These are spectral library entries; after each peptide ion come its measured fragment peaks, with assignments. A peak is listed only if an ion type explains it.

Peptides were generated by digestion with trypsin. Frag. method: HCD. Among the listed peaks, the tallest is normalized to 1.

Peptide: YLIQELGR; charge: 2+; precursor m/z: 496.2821
158.092	0.06 = y1-NH3;
175.119	0.16 = y1;
199.180	0.06 = internal-LI-CO;
215.114	0.07 = y2-NH3;
215.137	0.03 = internal-EL-CO;
227.175	0.02 = internal-LI;
232.140	0.11 = y2;
242.149	0.06 = internal-IQ;
243.133	0.03 = internal-EL;
249.159	0.75 = a2;
258.107	0.03 = internal-QE;
277.154	0.34 = b2;
345.223	0.16 = y3;
371.192	0.07 = internal-IQE;
456.256	0.03 = y4-H2O;
474.267	0.27 = y4;
584.314	0.08 = y5-H2O;
585.300	0.19 = y5-NH3;
602.325	0.68 = y5;
715.408	1.00 = y6;
828.494	0.16 = y7
Certainty: almost certain, 99%

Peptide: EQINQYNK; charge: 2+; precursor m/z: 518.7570
147.112	0.21 = y1;
228.133	0.16 = internal-IN;
240.097	1.00 = b2-H2O;
241.081	0.11 = b2-NH3;
243.108	0.39 = internal-NQ;
243.145	0.03 = y2-H2O;
244.130	0.17 = y2-NH3;
258.108	0.37 = b2;
261.155	0.57 = y2;
278.113	0.07 = internal-YN;
353.180	0.12 = b3-H2O;
356.192	0.18 = internal-QIN;
406.171	0.20 = internal-NQY;
424.218	0.56 = y3;
467.227	0.11 = b4-H2O;
534.265	0.13 = y4-H2O;
535.250	0.30 = y4-NH3;
552.276	0.27 = y4;
595.280	0.13 = b5-H2O;
649.293	0.38 = y5-NH3;
666.319	0.87 = y5;
762.375	0.09 = y6-NH3;
779.404	0.60 = y6;
890.443	0.07 = y7-NH3
Certainty: almost certain, 99%

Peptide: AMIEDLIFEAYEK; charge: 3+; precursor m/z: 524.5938
147.113	0.17 = y1;
175.090	0.29 = a2;
201.087	0.07 = internal-EA;
203.085	0.27 = b2;
207.112	0.13 = internal-AY-CO;
215.139	0.12 = internal-IE-CO;
217.137	0.11 = internal-MI-CO;
229.119	0.07 = internal-DL;
235.107	0.13 = internal-AY;
243.134	0.14 = internal-IE;
245.077	0.10 = internal-ED;
245.132	0.06 = internal-MI;
249.123	0.30 = internal-FE-CO;
258.145	0.33 = y2-H2O;
265.118	0.05 = internal-YE-CO;
276.155	0.31 = y2;
277.118	0.42 = internal-FE;
293.113	0.13 = internal-YE;
316.169	0.16 = b3;
340.151	0.07 = internal-IED-H2O;
342.202	0.06 = internal-DLI;
346.140	0.04 = internal-EAY-H2O;
348.155	0.38 = internal-FEA;
358.161	0.60 = internal-IED;
364.150	0.10 = internal-EAY;
374.175	0.06 = internal-MIE;
393.686	0.05 = y6 2+;
439.219	0.41 = y3;
445.212	0.07 = b4;
471.245	0.08 = internal-IEDL;
489.202	0.10 = internal-MIED;
493.194	0.05 = internal-EAYE;
510.256	0.65 = y4;
532.246	0.04 = a5;
542.226	0.07 = b5-H2O;
560.238	0.38 = b5;
621.289	0.16 = y5-H2O;
639.298	0.51 = y5;
645.329	0.07 = a6;
673.324	0.19 = b6;
786.366	1.00 = y6;
899.451	0.11 = y7;
1127.554	0.05 = y9
Certainty: almost certain, 99%

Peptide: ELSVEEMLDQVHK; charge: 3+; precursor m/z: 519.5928
147.112	0.24 = y1;
215.139	0.89 = a2;
225.122	0.29 = b2-H2O;
243.134	0.10 = b2;
266.161	0.29 = y2-H2O;
284.171	0.75 = y2;
312.156	0.27 = b3-H2O;
316.152	0.15 = internal-SVE;
358.160	0.07 = internal-VEE;
372.122	0.19 = internal-EEM-H2O;
383.238	0.21 = y3;
390.132	0.08 = internal-EEM;
435.729	0.23 = y7 2+;
445.193	0.09 = internal-SVEE;
480.217	0.07 = internal-DQVH;
491.242	0.17 = y8-H2O 2+;
494.274	0.23 = y4-NH3;
511.300	0.28 = y4;
555.766	0.50 = y9-H2O 2+;
564.772	0.22 = y9 2+;
608.318	0.08 = y5-H2O;
626.325	1.00 = y5;
657.819	0.07 = y11 2+;
739.411	0.77 = y6;
870.454	0.68 = y7;
981.496	0.09 = y8-H2O;
982.464	0.07 = y8-NH3;
999.482	0.34 = y8;
1110.516	0.08 = y9-H2O;
1128.524	0.35 = y9
Certainty: almost certain, 99%